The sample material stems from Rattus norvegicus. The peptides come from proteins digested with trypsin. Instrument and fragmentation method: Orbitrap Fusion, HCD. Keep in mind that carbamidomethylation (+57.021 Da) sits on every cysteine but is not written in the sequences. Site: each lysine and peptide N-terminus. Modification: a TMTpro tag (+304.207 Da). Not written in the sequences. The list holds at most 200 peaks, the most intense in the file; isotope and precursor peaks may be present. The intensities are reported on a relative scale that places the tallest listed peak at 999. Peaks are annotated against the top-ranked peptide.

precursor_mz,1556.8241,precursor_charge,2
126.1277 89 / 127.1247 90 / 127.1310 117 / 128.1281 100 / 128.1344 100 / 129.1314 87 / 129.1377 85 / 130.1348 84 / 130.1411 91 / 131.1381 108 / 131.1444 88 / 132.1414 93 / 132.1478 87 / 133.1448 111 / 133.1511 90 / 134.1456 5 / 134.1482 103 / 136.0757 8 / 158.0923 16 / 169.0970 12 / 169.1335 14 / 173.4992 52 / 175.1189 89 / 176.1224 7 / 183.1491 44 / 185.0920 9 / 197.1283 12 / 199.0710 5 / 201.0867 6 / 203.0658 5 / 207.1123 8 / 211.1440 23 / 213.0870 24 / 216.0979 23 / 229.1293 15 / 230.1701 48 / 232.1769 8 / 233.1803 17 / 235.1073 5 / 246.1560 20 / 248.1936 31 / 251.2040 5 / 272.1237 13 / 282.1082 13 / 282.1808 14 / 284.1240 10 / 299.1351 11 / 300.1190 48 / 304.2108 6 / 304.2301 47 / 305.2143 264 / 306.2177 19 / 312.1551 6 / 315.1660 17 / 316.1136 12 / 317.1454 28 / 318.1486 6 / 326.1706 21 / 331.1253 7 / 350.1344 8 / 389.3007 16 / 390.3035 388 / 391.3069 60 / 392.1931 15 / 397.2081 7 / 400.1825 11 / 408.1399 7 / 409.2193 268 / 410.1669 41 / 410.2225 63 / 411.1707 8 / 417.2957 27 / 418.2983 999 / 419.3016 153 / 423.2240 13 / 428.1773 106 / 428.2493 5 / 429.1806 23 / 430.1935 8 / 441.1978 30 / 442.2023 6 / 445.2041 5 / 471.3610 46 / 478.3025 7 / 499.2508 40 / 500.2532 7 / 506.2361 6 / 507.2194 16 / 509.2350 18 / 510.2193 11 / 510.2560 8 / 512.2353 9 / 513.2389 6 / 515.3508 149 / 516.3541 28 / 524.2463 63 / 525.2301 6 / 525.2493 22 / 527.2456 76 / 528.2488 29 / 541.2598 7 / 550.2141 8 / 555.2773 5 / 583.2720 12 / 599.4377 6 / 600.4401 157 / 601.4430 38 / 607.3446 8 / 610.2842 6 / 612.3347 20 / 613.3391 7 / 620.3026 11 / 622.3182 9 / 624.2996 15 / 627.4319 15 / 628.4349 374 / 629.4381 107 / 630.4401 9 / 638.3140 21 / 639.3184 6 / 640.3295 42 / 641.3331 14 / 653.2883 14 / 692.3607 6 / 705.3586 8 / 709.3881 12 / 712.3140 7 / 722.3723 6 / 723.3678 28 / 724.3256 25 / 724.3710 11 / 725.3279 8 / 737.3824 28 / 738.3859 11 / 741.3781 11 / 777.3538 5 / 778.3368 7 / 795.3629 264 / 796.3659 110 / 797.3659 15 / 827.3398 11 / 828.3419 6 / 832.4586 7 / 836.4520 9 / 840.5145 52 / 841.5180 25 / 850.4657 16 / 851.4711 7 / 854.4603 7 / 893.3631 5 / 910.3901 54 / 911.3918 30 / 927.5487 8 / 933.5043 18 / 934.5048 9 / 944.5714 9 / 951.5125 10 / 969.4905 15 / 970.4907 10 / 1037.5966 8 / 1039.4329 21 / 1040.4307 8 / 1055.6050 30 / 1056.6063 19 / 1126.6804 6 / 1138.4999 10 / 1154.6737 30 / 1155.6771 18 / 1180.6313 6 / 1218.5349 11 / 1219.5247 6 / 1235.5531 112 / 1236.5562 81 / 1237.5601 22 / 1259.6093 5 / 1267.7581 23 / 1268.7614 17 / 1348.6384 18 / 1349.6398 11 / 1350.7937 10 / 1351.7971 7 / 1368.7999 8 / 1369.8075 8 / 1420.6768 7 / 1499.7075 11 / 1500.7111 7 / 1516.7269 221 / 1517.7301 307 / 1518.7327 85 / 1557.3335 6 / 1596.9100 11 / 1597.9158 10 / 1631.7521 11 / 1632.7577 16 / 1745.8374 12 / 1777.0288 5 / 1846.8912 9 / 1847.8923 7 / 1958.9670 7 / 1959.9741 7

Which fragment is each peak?
175.1189 [y1 +R], 246.1560 [y2 +A], 409.2193 [y3 +Y], 524.2463 [y4 +D], 653.2883 [y5 +E], 724.3256 [y6 +A], 795.3629 [y7 +A], 910.3901 [y8 +D], 1039.4329 [y9 +E], 1138.4999 [y10 +V], 1235.5531 [y11 +P], 1348.6384 [y12 +L], 1516.7269 [y14 +PA], 1631.7521 [y15 +D], 1958.9670 [y18 +LTI], 418.2983 [b1 +L], 515.3508 [b2 +P], 628.4349 [b3 +I], 840.5145 [b5 +PD], 927.5487 [b6 +S], 1055.6050 [b7 +Q], 1154.6737 [b8 +V], 1267.7581 [b9 +L], 1368.7999 [b10 +T], 1596.9100 [b12 +ID], 158.0923 [y1-NH3], 229.1293 [y2-NH3], 392.1931 [y3-NH3], 506.2361 [y4-H2O], 507.2194 [y4-NH3], 777.3538 [y7-H2O], 778.3368 [y7-NH3], 893.3631 [y8-NH3], 1218.5349 [y11-NH3], 1499.7075 [y14-NH3], 1037.5966 [b7-H2O], 1350.7937 [b10-H2O], 390.3035 [a1], 600.4401 [a3], 1126.6804 [a8], 169.0970 [int PA], 169.1335 [int PV-CO], 183.1491 [int PI-CO], 185.0920 [int PD-CO], 197.1283 [int PV], 201.0867 [int AE], 203.0658 [int DS], 207.1123 [int YA-CO], 211.1440 [int PI], 213.0870 [int PD], 216.0979 [int SQ], 235.1073 [int YA], 272.1237 [int AAE], 282.1082 [int PDS-H2O], 282.1808 [int PAL], 284.1240 [int DPA], 300.1190 [int PDS], 315.1660 [int SQV], 316.1136 [int EDA], 326.1706 [int IPD], 331.1253 [int DSQ], 350.1344 [int DYA], 397.2081 [int IDPA], 408.1399 [int EDY], 423.2240 [int PIPD], 428.1773 [int PDSQ], 428.2493 [int SQVL], 430.1935 [int DSQV], 441.1978 [int PVED], 478.3025 [int PALPV], 510.2560 [int PIPDS], 512.2353 [int PVEDA], 527.2456 [int PDSQV], 583.2720 [int PVEDAA], 607.3446 [int PALPVE], 638.3140 [int PIPDSQ], 640.3295 [int PDSQVL], 136.0757 [Y immonium], 305.2143 [whole tag], 126.1277 [tag reporter], 127.1247 [tag reporter], 127.1310 [tag reporter], 128.1281 [tag reporter], 128.1344 [tag reporter], 129.1314 [tag reporter], 129.1377 [tag reporter], 130.1348 [tag reporter], 130.1411 [tag reporter], 131.1381 [tag reporter], 131.1444 [tag reporter], 132.1414 [tag reporter], 132.1478 [tag reporter], 133.1448 [tag reporter], 133.1511 [tag reporter], 134.1456 [tag reporter], 134.1482 [tag reporter], 176.1224 [y1 iso1], 306.2177 [whole tag iso1], 391.3069 [a1 iso1], 410.2225 [y3 iso1], 419.3016 [b1 iso1], 429.1806 [int PDSQ iso1], 442.2023 [int PVED iso1], 513.2389 [int PVEDA iso1], 516.3541 [b2 iso1], 525.2493 [y4 iso1], 528.2488 [int PDSQV iso1], 601.4430 [a3 iso1], 629.4381 [b3 iso1], 630.4401 [b3 iso2], 639.3184 [int PIPDSQ iso1], 641.3331 [int PDSQVL iso1], 725.3279 [y6 iso1], 796.3659 [y7 iso1], 797.3659 [y7 iso2], 841.5180 [b5 iso1], 911.3918 [y8 iso1], 1040.4307 [y9 iso1], 1056.6063 [b7 iso1], 1155.6771 [b8 iso1], 1236.5562 [y11 iso1], 1237.5601 [y11 iso2], 1268.7614 [b9 iso1], 1349.6398 [y12 iso1], 1351.7971 [b10-H2O iso1], 1369.8075 [b10 iso1], 1500.7111 [y14-NH3 iso1], 1517.7301 [y14 iso1], 1518.7327 [y14 iso2], 1597.9158 [b12 iso1], 1632.7577 [y15 iso1], 1959.9741 [y18 iso1]

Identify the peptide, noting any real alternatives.
LPIPDSQVLTIDPALPVEDAAEDYAR
Probability correct: 99%

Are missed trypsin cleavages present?
Missed cleavages: none.